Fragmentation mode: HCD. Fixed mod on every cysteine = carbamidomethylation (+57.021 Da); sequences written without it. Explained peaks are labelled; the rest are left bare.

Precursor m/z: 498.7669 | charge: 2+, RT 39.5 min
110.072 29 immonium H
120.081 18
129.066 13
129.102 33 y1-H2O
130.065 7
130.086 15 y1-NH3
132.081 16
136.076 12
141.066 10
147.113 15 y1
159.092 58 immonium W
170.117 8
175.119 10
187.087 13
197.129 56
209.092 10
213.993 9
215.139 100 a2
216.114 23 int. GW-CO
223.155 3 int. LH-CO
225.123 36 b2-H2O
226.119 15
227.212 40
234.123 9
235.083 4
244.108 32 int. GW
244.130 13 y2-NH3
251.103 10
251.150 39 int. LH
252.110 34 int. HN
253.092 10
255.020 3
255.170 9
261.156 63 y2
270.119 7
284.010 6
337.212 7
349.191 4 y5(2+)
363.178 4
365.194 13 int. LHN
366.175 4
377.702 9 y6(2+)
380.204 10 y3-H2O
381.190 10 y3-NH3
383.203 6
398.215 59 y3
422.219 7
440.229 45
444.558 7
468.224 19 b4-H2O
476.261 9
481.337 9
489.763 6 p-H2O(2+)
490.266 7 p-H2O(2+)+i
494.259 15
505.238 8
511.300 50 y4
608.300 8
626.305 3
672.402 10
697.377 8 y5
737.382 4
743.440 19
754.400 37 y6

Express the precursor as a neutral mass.
Take the m/z, subtract 1.00728, multiply what remains by 2, and you get 995.519 Da.

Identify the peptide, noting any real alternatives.
#1 ELGWLHNK, confident

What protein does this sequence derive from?
Gamma-tubulin complex component 3 (TUBGCP3, Q96CW5), residues 296 to 303.

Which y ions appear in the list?
y1, y2, y3, y4, y5 and y6.

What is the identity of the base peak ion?
The peak at m/z 215.139 is a2: the first 2 residues (EL), charge 1+, minus CO.

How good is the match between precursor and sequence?
Computed m/z 498.7667, giving +0.4 ppm error.